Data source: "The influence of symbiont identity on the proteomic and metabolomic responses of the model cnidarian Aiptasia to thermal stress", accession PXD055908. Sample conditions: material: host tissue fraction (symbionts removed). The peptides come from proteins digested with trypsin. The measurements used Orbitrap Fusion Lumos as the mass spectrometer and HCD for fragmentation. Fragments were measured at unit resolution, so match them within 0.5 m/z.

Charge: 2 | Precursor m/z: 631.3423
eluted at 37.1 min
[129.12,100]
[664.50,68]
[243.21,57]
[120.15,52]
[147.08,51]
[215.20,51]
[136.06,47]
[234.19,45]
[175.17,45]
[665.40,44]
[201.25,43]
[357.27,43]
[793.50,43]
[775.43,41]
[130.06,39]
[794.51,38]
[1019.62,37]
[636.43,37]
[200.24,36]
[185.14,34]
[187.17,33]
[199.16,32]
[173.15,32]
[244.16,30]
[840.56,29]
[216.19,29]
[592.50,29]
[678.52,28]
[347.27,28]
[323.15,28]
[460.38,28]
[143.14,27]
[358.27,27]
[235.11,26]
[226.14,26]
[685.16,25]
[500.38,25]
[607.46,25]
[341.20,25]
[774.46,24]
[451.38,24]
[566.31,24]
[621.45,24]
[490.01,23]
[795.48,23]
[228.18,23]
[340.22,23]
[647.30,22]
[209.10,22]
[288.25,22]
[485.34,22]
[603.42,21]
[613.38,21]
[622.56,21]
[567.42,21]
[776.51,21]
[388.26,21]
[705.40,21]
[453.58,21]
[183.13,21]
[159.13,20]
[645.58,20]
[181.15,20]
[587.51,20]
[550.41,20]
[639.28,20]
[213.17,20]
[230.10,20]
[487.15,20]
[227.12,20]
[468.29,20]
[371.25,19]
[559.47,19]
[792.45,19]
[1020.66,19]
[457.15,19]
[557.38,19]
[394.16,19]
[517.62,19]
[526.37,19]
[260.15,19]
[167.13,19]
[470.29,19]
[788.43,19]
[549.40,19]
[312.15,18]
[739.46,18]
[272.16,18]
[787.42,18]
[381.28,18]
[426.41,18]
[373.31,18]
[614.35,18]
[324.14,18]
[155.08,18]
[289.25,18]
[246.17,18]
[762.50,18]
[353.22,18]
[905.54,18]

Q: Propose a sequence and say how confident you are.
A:
- LENIQPVSSFK (98%)

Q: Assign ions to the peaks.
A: y1 +K at 147.08; y3 +SF at 381.28; y4 +S at 468.29; y5 +V at 567.42; y6 +P at 664.50; y7 +Q at 792.45; y8 +I at 905.54; y9 +N at 1019.62; b2 +LE at 243.21; b3 +N at 357.27; b4 +I at 470.29; y1-H2O at 129.12; y5-H2O at 549.40; y7-H2O at 774.46; b3-NH3 at 340.22; a2 at 215.20; immonium F at 120.15; y9 isotope at 1020.66

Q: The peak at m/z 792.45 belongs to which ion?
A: The identity of the m/z 792.45 peak is y7: the last 7 residues (QPVSSFK), charge 1+.

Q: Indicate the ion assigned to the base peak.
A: For m/z 129.12, the assignment is y1-H2O: the last residue (K), charge 1+ after loss of water.

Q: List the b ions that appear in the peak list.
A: b2, b3 and b4.